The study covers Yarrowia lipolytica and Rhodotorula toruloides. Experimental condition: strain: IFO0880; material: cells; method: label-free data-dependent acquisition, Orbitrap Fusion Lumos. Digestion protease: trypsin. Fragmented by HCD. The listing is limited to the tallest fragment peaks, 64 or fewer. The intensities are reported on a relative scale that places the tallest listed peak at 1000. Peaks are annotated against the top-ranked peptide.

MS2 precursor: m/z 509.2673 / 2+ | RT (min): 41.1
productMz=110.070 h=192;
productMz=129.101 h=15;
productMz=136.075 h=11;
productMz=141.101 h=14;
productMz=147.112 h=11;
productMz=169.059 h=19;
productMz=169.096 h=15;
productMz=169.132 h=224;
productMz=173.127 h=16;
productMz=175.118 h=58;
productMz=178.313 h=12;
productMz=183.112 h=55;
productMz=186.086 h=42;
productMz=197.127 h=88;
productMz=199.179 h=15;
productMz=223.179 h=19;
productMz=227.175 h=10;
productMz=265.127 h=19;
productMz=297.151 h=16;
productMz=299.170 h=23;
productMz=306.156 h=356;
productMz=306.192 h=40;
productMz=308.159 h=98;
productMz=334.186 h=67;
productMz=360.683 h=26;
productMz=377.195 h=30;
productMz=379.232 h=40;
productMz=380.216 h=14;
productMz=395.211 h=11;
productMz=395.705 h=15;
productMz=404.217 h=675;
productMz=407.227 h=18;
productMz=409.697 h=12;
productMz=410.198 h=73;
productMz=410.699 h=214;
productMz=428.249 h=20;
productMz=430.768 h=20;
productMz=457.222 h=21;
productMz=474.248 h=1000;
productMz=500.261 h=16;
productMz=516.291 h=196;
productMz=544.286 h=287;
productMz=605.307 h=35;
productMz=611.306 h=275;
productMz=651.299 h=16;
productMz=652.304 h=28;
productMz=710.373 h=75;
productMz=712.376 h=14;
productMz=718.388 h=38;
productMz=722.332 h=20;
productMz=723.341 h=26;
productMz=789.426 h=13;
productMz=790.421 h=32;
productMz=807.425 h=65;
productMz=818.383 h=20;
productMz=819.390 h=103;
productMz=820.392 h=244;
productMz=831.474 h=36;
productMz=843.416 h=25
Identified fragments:
| m/z | ion |
|---|---|
| 175.12 | y1 |
| 306.16 | y2 |
| 377.20 | y3 |
| 474.25 | y4 |
| 611.31 | y5 |
| 710.37 | y6 |
| 807.43 | y7 |
| 404.22 | y7 2+ |
| 308.16 | b3 |
| 407.23 | b4 |
| 544.29 | b5 |
| 712.38 | b7 |
| 843.42 | b8 |
| 457.22 | y4-NH3 |
| 395.71 | y7-NH3 2+ |
| 183.11 | a2 |
| 379.23 | a4 |
| 516.29 | a5 |
| 500.26 | p-H2O 2+ |
| 141.10 | internal-PA-CO |
| 169.10 | internal-PA |
| 169.13 | internal-VP-CO |
| 197.13 | internal-VP |
| 334.19 | internal-PVH |
| 110.07 | imm(H) |
Peptide: (-17.03)-QVPVHPAMR
Reliability: near certain, 99%
Other possibilities: none found
Modified residues: cyclisation to pyroglutamate on the N-terminus | Monoisotopic mass: 1016.5226 Da | Bond coverage: 7 of 8 | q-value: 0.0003 | Stretches of unproven order: Q1-V2